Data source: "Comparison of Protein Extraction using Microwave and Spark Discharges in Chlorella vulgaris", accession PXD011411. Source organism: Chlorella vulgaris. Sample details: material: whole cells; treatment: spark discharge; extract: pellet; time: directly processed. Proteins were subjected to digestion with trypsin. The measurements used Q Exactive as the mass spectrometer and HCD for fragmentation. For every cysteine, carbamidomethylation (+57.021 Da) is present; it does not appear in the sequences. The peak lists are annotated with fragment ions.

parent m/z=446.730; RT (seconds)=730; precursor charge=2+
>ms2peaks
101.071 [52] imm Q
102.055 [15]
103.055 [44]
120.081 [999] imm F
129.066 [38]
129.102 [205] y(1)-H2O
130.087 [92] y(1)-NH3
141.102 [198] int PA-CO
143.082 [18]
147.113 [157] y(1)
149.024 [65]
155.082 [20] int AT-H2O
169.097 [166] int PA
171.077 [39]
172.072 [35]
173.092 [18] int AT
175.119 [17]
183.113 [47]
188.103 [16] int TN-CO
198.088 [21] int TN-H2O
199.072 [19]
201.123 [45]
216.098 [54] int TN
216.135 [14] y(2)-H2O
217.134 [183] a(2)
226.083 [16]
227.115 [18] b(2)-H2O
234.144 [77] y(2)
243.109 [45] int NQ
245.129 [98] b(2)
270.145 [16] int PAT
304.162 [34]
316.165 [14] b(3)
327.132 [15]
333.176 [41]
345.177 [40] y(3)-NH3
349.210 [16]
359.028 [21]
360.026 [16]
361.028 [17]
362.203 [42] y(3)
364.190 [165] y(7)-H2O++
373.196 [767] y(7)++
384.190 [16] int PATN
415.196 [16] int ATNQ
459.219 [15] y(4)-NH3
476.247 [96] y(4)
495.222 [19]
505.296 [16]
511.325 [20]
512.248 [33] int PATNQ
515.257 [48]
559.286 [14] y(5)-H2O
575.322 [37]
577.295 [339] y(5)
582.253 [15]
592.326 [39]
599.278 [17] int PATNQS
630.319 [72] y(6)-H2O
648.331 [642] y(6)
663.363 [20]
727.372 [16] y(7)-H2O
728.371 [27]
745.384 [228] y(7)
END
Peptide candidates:
#1 FPATNQSK | 99%
Chemical formula: C39H61N11O13 | Calculated monoisotopic mass: 891.4450 Da | Intensity explained: 86% | Backbone bonds with an ion: 7 of 7 | Protein: Uncharacterized protein (D9Q98_009174, A0A9D4TNZ0) | Measured neutral mass: 891.445 Da